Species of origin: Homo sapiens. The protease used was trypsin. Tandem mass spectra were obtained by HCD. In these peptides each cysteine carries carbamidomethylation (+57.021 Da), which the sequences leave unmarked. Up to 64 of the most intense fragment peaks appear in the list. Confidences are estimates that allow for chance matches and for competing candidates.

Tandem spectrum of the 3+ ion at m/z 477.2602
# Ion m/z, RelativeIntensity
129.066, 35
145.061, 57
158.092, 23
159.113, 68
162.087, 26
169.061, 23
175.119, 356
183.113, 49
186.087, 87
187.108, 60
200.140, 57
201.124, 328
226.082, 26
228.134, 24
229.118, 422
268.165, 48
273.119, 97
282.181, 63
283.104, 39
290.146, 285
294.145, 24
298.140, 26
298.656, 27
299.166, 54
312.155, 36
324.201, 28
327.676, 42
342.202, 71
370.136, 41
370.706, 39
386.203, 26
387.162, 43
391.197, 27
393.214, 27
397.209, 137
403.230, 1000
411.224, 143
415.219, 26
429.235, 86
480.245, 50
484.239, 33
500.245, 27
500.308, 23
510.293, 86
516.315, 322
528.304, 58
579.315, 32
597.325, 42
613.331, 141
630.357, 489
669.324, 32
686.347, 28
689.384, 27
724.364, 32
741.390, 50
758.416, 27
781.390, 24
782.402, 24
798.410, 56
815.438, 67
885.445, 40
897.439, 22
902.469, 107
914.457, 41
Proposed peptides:
- VELSVSGQNLLDR: near certain
Molecular formula: C60H104N18O22
Error: +1.1 ppm
Matched intensity: 82%
Bond coverage: 11 of 12
Protein: Copine-2 (CPNE2, Q96FN4)
Residues: 26-38
Observed mass: 1428.759 Da
Annotation: 403.230 -> y3, 630.357 -> y5, 229.118 -> b2, 175.119 -> y1, 201.124 -> a2, 516.315 -> y4, 290.146 -> y2, 411.224 -> b4-H2O, 613.331 -> y5-NH3, 902.469 -> y8, 273.119 -> y2-NH3, 186.087 -> internal GQ, 510.293 -> b5-H2O, 429.235 -> b4, 342.202 -> b3, 159.113 -> internal SV-CO, 815.438 -> y7, 187.108 -> internal SV, 528.304 -> b5, 145.061 -> internal SG, 200.140 -> internal NL-CO, 798.410 -> y7-NH3, 741.390 -> y6-NH3, 387.162 -> internal SGQN, 597.325 -> b6-H2O, 914.457 -> b9, 885.445 -> y8-NH3, 370.706 -> y6-H2O++, 758.416 -> y6, 386.203 -> y3-NH3, 782.402 -> b8-H2O, 228.134 -> internal NL, 500.308 -> a5, 158.092 -> y1-NH3, 897.439 -> b9-NH3